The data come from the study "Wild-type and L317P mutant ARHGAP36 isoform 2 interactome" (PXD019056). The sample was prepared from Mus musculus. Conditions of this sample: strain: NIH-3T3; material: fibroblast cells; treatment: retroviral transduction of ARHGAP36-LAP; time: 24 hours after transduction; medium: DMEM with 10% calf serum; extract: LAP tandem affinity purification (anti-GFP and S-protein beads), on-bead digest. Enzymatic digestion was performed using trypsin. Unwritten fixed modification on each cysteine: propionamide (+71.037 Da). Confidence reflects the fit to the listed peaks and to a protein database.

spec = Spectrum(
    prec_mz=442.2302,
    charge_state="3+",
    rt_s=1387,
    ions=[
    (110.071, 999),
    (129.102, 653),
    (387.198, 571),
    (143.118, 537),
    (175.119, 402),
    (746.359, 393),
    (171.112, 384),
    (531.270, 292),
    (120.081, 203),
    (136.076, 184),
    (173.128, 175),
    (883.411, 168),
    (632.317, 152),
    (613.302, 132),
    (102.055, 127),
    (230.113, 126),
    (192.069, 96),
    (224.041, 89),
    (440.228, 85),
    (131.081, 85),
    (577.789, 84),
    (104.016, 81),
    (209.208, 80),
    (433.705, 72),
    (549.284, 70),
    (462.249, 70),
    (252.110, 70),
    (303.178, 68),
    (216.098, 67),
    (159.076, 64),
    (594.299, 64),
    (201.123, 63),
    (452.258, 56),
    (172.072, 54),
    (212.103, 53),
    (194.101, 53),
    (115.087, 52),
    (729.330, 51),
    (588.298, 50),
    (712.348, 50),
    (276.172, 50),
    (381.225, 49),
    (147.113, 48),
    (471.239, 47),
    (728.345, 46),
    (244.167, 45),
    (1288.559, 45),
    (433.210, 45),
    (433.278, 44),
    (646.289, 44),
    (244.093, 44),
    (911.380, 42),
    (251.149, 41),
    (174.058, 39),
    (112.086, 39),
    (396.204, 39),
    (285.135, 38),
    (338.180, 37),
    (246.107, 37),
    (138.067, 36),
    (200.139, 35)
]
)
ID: VAASLHNTPMGAR (99%)
Modifications: none
Molecular formula: C55H93N19O17S
Mass error: -2.2 ppm
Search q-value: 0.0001
Protein: Activator of basal transcription 1 (Abt1, Q9QYL7)
Protein positions: 124-136
Organism: Mus musculus
Matched peaks: y1 = 175.119, y3 = 303.178, y5 = 531.270, y6 = 632.317, y7 = 746.359, y8 = 883.411, y11^2 = 577.789, y12^2 = 613.302, b2 = 171.112, y7-H2O = 728.345, y7-NH3 = 729.330, y8-H2O^2 = 433.210, b7-H2O^2 = 338.180, a2 = 143.118, internal AS-CO = 131.081, internal AS = 159.076, internal SL-CO = 173.128, internal SL = 201.123, internal AAS-H2O = 212.103, internal NT = 216.098, internal AAS = 230.113, internal LH = 251.149, internal HN = 252.110, imm(H) = 110.071, imm(R-NH3) = 112.086